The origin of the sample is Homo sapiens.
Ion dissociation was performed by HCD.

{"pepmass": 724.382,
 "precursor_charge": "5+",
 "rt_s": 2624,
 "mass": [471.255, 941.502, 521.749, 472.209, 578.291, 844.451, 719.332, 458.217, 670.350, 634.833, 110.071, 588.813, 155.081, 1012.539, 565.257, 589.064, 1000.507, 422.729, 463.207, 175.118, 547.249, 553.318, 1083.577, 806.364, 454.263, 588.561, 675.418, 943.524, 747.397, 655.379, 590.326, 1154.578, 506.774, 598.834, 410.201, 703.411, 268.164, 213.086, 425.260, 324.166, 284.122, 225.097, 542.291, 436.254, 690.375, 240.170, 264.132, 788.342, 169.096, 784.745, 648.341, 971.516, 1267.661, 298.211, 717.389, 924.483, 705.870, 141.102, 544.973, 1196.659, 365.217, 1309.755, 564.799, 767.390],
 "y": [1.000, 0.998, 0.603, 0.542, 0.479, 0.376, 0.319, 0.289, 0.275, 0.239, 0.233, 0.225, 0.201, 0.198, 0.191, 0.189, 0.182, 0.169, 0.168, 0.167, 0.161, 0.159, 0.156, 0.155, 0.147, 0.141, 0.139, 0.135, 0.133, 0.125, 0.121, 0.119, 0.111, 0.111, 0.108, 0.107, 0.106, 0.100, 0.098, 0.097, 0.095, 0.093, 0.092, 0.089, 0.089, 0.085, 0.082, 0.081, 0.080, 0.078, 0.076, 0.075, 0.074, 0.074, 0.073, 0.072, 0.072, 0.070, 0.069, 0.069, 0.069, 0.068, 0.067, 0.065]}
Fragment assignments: immonium H 110.071; internal AP-CO 141.102; internal PG 155.081; internal AP 169.096; y1 175.118; b2 213.086; internal SH 225.097; internal PLG 268.164; b3 284.122; internal LLA 298.211; internal SHV 324.166; internal PPLG 365.217; internal PPAGS 410.201; y7^2 422.729; y3 425.260; internal PPLGA 436.254; y8^2 471.255; y9^2 506.774; y10^2 542.291; y15^3 544.973; b6-H2O 547.249; y4 553.318; b6 565.257; y11-NH3^2 590.326; y11^2 598.834; y12^2 655.379; y5 690.375; y6 747.397; y7 844.451; y8-NH3 924.483; y8 941.502; y18^2 971.516; b11 1000.507; y9 1012.539; y10 1083.577; b13 1154.578; y11 1196.659; b14 1267.661
Possible peptides:
1. PDAPPSPPLGAPGLPPAGSPPDSHVLLAAPPGHQLHR (0.99)
Mods: none
Protein match: Alpha-2-HS-glycoprotein (AHSG, P02765)
Organism: Homo sapiens
Observed mass: 3616.874 Da